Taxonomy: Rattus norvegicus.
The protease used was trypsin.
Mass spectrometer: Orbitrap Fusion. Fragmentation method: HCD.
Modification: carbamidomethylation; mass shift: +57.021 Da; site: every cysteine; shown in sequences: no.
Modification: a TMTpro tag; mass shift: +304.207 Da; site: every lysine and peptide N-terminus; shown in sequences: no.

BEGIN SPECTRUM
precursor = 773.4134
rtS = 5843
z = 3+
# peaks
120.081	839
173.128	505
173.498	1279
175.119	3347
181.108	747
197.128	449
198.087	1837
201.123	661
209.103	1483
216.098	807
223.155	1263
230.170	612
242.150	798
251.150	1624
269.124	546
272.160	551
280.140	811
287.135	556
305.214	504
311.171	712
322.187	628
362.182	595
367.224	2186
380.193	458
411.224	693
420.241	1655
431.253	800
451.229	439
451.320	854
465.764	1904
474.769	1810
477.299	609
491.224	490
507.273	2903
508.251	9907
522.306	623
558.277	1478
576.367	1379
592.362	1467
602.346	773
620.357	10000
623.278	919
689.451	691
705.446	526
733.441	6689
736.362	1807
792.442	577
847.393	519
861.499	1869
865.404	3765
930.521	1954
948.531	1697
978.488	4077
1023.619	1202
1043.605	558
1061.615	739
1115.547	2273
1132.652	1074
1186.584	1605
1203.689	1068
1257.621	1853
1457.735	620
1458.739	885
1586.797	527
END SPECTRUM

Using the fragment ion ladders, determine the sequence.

The precursor at m/z 773.4134, charge 3+, has a neutral mass of 2317.218 Da.

y series (read from the C-terminus; start 19.018, water plus a proton):
y1 175.119: +156.101 = R
y3 451.229: +276.110 = perhaps E + F (order unknown)
y4 508.251: +57.022 = G
y5 623.278: +115.027 = D
y6 736.362: +113.084 = L/I
y7 865.404: +129.042 = E
y8 978.488: +113.084 = L/I
y9 1115.547: +137.059 = H
y10 1186.584: +71.037 = A
y11 1257.621: +71.037 = A
y13 1457.735: +200.114 = perhaps L/I + S, or T + V (order unknown)
Spacing between the final y ion and MH+: 860.49 = a gap of unknown composition

b series, N-terminal residue first, counted from a proton (1.007):
b1 420.241: +419.234 = D with the terminal +304.21
b2 507.273: +87.032 = S
b3 620.357: +113.084 = L/I
b4 733.441: +113.084 = L/I
b5 861.499: +128.058 = Q
b6 948.531: +87.032 = S
b7 1061.615: +113.084 = L/I
b8 1132.652: +71.037 = A
b9 1203.689: +71.037 = A

Together the steps give DSLLQSLAAHLELDG[gap 276.110]R, with each open stretch written as its mass. L stands for leucine or isoleucine, which have the same mass.

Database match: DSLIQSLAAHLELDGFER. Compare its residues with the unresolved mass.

- FE: calculated 276.111, observed 276.110
Calculated mass 2317.224 Da; observed 2317.218 Da.

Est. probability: 99%
Peak labels: Imm-F 120.081; internal-SL-CO 173.128; y1 175.119; internal-AH-CO 181.108; internal-QS-H2O 198.087; internal-SL 201.123; internal-AH 209.103; internal-QS 216.098; internal-HL-CO 223.155; internal-IQ 242.150; internal-HL 251.150; internal-SLA 272.160; internal-AAH 280.140; y2-NH3 287.135; intact tag 305.214; internal-AHL 322.187; internal-HLE-H2O 362.182; internal-HLE 380.193; b1 420.241; y3 451.229; y4-NH3 491.224; b2 507.273; y4 508.251; y9(2+) 558.277; a3 592.362; b3-H2O 602.346; b3 620.357; y5 623.278; a4 705.446; b4 733.441; y6 736.362; y7-H2O 847.393; b5 861.499; y7 865.404; b6-H2O 930.521; b6 948.531; y8 978.488; b7-H2O 1043.605; b7 1061.615; y9 1115.547; b8 1132.652; y10 1186.584; b9 1203.689; y11 1257.621; y13 1457.735; y13 isotope 1458.739